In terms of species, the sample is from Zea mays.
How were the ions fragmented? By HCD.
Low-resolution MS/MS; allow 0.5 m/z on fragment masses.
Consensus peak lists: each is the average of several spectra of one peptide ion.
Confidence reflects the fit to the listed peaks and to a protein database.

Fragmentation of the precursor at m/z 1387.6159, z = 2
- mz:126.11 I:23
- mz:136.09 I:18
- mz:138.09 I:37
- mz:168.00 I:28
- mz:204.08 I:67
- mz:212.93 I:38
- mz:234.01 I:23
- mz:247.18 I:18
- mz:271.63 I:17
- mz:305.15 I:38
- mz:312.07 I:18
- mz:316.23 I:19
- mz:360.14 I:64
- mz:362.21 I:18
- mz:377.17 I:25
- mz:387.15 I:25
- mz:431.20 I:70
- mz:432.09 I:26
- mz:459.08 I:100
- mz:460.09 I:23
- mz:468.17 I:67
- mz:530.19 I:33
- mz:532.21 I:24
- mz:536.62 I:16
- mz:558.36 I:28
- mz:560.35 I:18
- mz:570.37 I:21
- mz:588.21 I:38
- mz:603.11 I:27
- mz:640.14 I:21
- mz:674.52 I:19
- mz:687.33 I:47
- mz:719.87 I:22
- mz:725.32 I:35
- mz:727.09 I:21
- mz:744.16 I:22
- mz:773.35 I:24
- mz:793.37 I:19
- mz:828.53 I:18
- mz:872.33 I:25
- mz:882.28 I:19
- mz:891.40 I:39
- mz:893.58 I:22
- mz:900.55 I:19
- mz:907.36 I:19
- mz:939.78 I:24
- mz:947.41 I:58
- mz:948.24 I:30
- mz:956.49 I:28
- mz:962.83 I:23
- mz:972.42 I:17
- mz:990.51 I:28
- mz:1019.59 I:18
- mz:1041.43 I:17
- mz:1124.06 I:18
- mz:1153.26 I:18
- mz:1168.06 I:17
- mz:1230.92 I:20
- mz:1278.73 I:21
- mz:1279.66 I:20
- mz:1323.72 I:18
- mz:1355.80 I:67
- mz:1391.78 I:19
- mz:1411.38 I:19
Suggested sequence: VPDFVEGM[Oxidation]VYTESEGVM[Oxidation]M[Oxidation]TGVYASK
Confidence: confident
Close rivals: none close
Elemental formula: C120H184N26O43S3
Matched intensity: 31%
Cleavages seen: 11 of 24
Order taken from the database: V1-D3, G7-M8, Y10-M17, T19-V21, S24-K25
Annotation:
459.08: b4
431.20: a4
468.17: y4
687.33: b6
891.40: b8
305.15: y3
725.32: y7
558.36: b5
990.51: b9
872.33: y8
460.09: b4 isotope
234.01: y2
136.09: immonium Y
312.07: b3
972.42: b9-H2O